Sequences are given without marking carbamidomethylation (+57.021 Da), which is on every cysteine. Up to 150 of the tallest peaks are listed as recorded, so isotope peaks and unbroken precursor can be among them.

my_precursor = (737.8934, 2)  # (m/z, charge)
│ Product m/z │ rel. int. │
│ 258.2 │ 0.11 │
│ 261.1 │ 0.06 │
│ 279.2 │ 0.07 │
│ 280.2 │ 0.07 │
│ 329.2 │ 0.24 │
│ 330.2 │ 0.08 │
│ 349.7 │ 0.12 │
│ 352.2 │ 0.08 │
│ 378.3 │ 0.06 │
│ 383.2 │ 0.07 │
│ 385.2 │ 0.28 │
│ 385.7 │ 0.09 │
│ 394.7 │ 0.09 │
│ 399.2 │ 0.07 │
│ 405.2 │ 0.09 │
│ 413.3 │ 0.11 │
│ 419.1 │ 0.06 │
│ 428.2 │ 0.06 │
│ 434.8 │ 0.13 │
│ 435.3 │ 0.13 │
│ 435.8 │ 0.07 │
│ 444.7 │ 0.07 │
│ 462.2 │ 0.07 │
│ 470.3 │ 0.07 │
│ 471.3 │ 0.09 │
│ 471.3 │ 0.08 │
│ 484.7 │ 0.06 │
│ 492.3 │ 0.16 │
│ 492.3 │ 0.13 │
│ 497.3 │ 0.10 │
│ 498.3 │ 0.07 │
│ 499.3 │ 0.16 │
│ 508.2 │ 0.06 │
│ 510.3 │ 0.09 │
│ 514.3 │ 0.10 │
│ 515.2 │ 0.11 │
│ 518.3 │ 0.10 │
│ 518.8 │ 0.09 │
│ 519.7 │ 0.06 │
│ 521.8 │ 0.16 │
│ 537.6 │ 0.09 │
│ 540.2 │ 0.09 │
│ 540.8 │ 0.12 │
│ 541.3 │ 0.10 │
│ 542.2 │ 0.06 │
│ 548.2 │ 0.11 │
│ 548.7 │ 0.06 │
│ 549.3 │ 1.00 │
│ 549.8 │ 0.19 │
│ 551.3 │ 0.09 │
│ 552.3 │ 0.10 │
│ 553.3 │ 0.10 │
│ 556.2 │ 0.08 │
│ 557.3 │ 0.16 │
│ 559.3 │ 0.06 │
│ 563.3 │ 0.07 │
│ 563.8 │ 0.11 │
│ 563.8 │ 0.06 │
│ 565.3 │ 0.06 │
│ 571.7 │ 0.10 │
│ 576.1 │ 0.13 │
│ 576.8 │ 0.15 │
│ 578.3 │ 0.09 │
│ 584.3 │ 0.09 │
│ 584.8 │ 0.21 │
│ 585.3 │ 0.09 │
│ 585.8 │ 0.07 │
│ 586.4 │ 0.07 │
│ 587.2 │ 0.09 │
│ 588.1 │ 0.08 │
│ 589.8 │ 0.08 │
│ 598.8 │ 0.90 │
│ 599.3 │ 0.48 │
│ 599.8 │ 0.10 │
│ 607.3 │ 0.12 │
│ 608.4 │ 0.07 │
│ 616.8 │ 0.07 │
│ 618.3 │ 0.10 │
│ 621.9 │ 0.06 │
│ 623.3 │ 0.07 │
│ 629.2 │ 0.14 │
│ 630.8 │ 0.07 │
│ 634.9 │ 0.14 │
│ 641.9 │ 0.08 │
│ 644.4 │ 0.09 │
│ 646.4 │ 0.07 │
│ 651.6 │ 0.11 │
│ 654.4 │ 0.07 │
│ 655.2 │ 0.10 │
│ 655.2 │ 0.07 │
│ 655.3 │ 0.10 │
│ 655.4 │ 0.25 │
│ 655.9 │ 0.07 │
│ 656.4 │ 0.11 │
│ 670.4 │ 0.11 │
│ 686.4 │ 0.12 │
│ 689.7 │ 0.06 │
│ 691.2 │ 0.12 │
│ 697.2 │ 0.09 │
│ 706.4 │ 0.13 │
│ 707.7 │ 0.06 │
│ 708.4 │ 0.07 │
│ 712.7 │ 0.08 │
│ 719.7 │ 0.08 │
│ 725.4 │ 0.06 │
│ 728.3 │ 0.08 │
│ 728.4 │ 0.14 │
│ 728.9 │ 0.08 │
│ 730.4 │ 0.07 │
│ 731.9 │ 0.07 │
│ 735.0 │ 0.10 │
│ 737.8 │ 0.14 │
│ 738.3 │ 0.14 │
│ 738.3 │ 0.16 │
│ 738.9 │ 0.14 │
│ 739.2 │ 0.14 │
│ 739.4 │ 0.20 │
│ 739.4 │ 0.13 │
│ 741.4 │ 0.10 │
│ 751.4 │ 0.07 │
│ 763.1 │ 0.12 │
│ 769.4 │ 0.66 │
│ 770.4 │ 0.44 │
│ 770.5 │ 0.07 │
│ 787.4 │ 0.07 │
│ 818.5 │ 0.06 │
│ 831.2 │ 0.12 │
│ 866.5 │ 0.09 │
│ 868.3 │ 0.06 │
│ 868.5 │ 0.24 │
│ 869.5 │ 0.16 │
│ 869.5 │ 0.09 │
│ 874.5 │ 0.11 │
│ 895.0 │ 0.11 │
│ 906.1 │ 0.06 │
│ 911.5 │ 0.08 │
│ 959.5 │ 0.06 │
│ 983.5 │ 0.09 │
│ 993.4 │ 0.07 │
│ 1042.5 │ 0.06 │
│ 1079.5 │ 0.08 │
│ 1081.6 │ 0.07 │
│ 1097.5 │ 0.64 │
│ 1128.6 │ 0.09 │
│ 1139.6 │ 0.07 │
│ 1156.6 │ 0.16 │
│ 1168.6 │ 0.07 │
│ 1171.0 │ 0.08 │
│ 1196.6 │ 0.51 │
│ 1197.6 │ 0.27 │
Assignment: RLEAEAVVNDVLF (99%)
Monoisotopic mass: 1473.7827 Da; Protein match: GSK3B-interacting protein (GSKIP, Q9P0R6); Position in protein: 34-46; Observed mass: 1473.772 Da; Residues the ladder does not order: R1-E3, N9-D10, L12-F13
Peak labels:
y2: 279.2
y3: 378.3
y5: 607.3
y6: 706.4
b3: 399.2
b4: 470.3
b5: 599.3
b6: 670.4
b7: 769.4
b8: 868.5
b10: 1097.5
b10(2+): 549.3
b11: 1196.6
b11(2+): 598.8
y2-H2O: 261.1
y7-H2O: 787.4
b7-H2O: 751.4
b10-H2O: 1079.5
a11: 1168.6
b8 iso1: 869.5
b11 iso1: 1197.6

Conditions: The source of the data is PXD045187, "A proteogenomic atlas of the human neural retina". This sample is of Homo sapiens origin. Recorded for this sample: material: neural retina; clinical group: healthy (no visual impairment). Digestion of the proteins employed chymotrypsin. Measured on timsTOF Pro 2. Fragment m/z values are accurate only to about 0.5.